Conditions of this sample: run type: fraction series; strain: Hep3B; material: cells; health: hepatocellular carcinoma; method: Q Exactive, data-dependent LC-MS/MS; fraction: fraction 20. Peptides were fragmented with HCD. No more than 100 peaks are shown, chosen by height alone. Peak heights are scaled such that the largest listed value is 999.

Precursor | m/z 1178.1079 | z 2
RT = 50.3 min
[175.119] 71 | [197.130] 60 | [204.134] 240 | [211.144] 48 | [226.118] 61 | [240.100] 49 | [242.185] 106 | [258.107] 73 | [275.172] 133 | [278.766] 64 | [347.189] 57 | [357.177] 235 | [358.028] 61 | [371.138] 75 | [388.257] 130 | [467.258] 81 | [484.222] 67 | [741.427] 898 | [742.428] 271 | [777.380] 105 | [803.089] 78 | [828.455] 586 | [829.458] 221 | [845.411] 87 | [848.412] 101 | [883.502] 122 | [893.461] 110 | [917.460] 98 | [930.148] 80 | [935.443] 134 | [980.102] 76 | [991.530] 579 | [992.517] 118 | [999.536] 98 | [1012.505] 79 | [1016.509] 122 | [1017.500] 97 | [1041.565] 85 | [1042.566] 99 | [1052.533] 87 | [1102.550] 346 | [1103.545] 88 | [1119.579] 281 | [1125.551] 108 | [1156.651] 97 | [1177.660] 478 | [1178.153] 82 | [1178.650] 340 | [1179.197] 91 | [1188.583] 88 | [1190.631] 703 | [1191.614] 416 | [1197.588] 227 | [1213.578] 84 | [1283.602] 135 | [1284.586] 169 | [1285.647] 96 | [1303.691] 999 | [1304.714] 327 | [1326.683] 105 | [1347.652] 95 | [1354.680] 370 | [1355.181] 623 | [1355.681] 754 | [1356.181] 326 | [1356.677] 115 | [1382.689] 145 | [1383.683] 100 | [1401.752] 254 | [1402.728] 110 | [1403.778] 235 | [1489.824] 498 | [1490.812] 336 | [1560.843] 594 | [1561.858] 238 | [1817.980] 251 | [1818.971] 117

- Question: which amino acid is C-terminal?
  Lysine, i.e. K.

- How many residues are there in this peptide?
  A total of 23 residues.

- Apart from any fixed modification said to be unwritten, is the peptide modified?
  None to report.

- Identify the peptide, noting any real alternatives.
  TSSVYGSLASVLAQYSPQQLAGK 99%

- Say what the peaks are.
    1303.691 y12
  741.427 y7
  1190.631 y11
  1560.843 y15
  828.455 y8
  991.530 y9
  1489.824 y14
  1102.550 y10-17
  1119.579 y10
  742.428 y7 isotope
  1817.980 y18
  204.134 y2
  1561.858 y15 isotope
  357.177 b4-18
  829.458 y8 isotope
  935.443 b10-18
  275.172 y3
  388.257 y4
  1818.971 y18 isotope
  777.380 b8-18
  848.412 b9-18
  1103.545 y10-17 isotope
  1052.533 b11
  258.107 b3-18
  226.118 internal-PQ

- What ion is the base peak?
  The peak at m/z 1303.691 is the ion y12, which here means the last 12 residues (LAQYSPQQLAGK), charge 1+.